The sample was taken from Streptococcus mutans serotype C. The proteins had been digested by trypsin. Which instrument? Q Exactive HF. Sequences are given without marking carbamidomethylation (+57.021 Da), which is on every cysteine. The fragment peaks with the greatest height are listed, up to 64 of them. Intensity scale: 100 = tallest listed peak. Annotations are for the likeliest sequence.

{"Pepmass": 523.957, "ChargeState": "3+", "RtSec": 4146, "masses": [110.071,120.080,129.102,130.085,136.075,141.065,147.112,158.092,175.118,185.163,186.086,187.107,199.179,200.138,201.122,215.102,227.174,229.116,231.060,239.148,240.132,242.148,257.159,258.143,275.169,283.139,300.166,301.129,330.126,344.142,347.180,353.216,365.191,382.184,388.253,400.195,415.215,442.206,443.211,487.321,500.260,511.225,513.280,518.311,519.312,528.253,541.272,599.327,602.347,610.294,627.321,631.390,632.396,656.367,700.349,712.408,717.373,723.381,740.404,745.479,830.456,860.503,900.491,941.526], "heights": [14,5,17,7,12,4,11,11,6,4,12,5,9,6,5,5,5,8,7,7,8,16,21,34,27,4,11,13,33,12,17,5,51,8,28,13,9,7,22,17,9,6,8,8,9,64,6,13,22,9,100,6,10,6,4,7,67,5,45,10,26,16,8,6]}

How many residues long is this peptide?
13 residues in total.

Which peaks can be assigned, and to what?
147.11	y(1) +K
275.17	y(2) +Q
388.25	y(3) +I
487.32	y(4) +V
602.35	y(5) +D
717.37	y(6) +D
830.46	y(7) +I
365.19	b(3) +NIH
528.25	b(4) +Y
627.32	b(5) +V
740.40	b(6) +I
129.10	y(1)-H2O
130.09	y(1)-NH3
257.16	y(2)-H2O
258.14	y(2)-NH3
700.35	y(6)-NH3
347.18	b(3)-H2O
511.23	b(4)-NH3
610.29	b(5)-NH3
723.38	b(6)-NH3
200.14	a(2)
500.26	a(4)
599.33	a(5)
712.41	a(6)
187.11	int. DV-CO
199.18	int. II-CO
201.12	int. ID-CO
215.10	int. DV
227.17	int. II
229.12	int. ID
231.06	int. DD
242.15	int. IQ
301.13	int. HY
330.13	int. DDV
344.14	int. IDD
400.20	int. HYV
443.21	int. IDDV
513.28	int. IHYV
110.07	Imm-H
136.08	Imm-Y

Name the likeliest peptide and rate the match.
NIHYVIIDDVIQK (good)

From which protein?
BMP family protein (lpp, Q4U3W7), residues 121 to 133.

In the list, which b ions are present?
b3, b4, b5 and b6.